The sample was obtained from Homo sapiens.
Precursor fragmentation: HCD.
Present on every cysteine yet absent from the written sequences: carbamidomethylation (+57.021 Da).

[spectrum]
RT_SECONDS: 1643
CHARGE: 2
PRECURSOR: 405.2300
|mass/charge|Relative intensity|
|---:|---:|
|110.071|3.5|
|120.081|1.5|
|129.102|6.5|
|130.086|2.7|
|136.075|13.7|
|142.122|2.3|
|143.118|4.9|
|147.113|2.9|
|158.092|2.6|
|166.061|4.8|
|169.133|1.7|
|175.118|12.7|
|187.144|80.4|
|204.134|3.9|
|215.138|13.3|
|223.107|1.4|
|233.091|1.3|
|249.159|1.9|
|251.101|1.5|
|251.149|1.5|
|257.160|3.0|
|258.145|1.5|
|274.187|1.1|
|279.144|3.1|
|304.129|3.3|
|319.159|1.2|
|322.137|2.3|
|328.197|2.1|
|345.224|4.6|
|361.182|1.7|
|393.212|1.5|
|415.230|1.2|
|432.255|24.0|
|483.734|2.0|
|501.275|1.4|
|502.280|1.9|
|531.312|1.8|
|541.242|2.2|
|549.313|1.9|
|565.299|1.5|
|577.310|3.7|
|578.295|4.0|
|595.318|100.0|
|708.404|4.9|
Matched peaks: 175.118 = y1 +R; 274.187 = y2 +V; 345.224 = y3 +A; 432.255 = y4 +S; 595.318 = y5 +Y; 708.404 = y6 +L; 215.138 = b2 +TL; 158.092 = y1-NH3; 257.160 = y2-NH3; 328.197 = y3-NH3; 415.230 = y4-NH3; 577.310 = y5-H2O; 578.295 = y5-NH3; 187.144 = a2; 223.107 = internal-YS-CO; 233.091 = internal-YS-H2O; 251.101 = internal-YS; 258.145 = internal-SAV; 304.129 = internal-YSA-H2O; 322.137 = internal-YSA; 136.075 = imm(Y)
ID: TLYSAVR (very high)
Modified residues: none
Formula: C36H60N10O11
Monoisotopic mass: 808.4443 Da
Precursor mass error: +1.4 ppm
Source protein: Proteasome subunit alpha type-3 (PSMA3, P25788)
Position in protein: 124-130
Measured neutral mass: 808.445 Da
Stretches of unproven order: none